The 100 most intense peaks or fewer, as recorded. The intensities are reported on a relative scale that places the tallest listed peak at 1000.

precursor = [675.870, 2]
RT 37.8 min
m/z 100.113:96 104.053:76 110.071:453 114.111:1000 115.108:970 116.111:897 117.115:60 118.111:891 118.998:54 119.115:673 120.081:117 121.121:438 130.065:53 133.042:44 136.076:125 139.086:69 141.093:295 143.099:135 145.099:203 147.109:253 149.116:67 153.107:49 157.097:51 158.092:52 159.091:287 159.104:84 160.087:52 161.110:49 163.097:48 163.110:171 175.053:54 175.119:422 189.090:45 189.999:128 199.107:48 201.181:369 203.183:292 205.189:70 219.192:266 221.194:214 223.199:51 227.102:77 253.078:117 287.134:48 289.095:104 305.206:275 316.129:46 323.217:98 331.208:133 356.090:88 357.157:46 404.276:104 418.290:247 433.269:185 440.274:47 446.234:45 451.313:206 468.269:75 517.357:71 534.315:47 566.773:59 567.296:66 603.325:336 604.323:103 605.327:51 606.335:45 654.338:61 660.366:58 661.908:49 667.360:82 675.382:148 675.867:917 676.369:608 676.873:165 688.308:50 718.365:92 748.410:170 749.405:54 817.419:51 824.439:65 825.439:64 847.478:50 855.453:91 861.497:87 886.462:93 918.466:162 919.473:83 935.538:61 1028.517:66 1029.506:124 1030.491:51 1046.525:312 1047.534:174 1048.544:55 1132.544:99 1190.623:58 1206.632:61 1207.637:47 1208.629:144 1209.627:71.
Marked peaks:
175.119 → y1
603.325 → y4
817.419 → y6
918.466 → y7
433.269 → b1
534.315 → b2
748.410 → b4
861.497 → b5
158.092 → y1-NH3
287.134 → y2-NH3
667.360 → p-NH3^2
675.867 → p^2
159.091 → immonium W
114.111 → reporter
115.108 → reporter
116.111 → reporter
117.115 → reporter
118.111 → reporter
119.115 → reporter
121.121 → reporter
604.323 → y4 iso1
605.327 → y4 iso2
676.369 → p^2 iso1
676.873 → p^2 iso2
919.473 → y7 iso1
Assignment: [iTRAQ8plex]-QTVDLWER 0.99
Mods: an iTRAQ 8-plex tag on the N-terminus; Elemental formula: C53[13C]7H95N16[15N]O18; Calculated mass: 1349.7246 Da; Bonds covered: 5 of 7; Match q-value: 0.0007; Protein's organism: Penaeus vannamei; Order taken from the database: V3-D4, W6-E7

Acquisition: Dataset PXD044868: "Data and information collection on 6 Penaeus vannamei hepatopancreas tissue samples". Organism(s): Penaeus vannamei. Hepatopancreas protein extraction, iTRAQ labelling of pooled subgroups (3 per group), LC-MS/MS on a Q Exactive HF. The sample: material: hepatopancreas; treatment: white spot syndrome virus infection; time: 12 h post infection. Cleaved with trypsin. The mass spectrometer used for acquisition was Q Exactive HF.